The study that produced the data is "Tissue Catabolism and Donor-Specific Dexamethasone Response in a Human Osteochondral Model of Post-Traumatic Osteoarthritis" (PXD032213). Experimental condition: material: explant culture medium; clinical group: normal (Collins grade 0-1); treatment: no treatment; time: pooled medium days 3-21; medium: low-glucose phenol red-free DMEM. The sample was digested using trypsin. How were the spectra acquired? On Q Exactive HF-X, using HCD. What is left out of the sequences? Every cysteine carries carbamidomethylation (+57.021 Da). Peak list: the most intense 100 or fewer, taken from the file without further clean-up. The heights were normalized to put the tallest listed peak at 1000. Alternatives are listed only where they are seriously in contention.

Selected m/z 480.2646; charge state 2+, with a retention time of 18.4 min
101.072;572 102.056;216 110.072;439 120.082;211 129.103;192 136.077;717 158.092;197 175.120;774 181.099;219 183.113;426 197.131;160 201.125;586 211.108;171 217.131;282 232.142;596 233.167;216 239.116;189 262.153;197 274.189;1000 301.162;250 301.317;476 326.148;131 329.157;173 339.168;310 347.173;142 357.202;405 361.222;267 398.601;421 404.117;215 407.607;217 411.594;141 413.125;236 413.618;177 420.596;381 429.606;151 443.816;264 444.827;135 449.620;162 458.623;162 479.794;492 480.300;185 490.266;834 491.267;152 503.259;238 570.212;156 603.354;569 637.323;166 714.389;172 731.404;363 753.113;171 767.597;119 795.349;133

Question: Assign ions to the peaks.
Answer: y4 = 490.27, y1 = 175.12, a2 = 201.13, Q immonium = 101.07, y5 = 603.35, y6-H2O^2 = 357.20, y6 = 731.40, b3-H2O = 339.17, y3 = 361.22, a1 = 102.06, y2 = 262.15, y1-NH3 = 158.09, y6-NH3 = 714.39, b2-H2O = 211.11, y4 13C = 491.27

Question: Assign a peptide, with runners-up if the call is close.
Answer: EVQIEVSR (99%)

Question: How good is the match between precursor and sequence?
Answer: Error +6.5 ppm vs. calculated m/z 480.2615.

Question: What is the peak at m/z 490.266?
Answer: mz=490.266; ion=y4; description=the last 4 residues (EVSR), charge 1+

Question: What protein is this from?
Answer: Netrin receptor UNC5B (UNC5B, Q8IZJ1), residues 107 to 114.